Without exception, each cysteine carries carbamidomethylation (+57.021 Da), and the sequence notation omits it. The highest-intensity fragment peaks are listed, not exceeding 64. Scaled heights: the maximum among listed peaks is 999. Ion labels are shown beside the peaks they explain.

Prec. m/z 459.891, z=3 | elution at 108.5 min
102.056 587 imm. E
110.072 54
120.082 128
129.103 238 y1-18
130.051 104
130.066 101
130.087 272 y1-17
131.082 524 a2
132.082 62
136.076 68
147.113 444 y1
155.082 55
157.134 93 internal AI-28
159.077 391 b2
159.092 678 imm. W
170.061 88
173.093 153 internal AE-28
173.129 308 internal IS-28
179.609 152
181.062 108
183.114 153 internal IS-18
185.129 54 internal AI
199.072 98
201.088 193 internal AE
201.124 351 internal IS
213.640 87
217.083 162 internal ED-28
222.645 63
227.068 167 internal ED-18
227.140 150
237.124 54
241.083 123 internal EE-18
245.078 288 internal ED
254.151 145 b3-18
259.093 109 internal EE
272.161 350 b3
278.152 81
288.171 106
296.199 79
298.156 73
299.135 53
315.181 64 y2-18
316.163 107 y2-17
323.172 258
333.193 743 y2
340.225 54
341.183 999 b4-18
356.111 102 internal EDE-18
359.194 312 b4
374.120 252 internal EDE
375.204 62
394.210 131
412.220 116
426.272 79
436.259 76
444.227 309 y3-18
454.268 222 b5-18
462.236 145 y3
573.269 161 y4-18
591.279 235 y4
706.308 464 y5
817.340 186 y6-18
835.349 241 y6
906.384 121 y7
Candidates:
#1 SAISIAEDEEWK | 0.80
#2 SAISLAEDEEWK | 0.20
The I/L forms fit the peaks equally well.
Precursor neutral mass: 1376.651 Da

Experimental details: The sample originates from Homo sapiens. The sample: method: Q Exactive, LC-MS/MS. Protease: trypsin. Note that fragmentation was by HCD.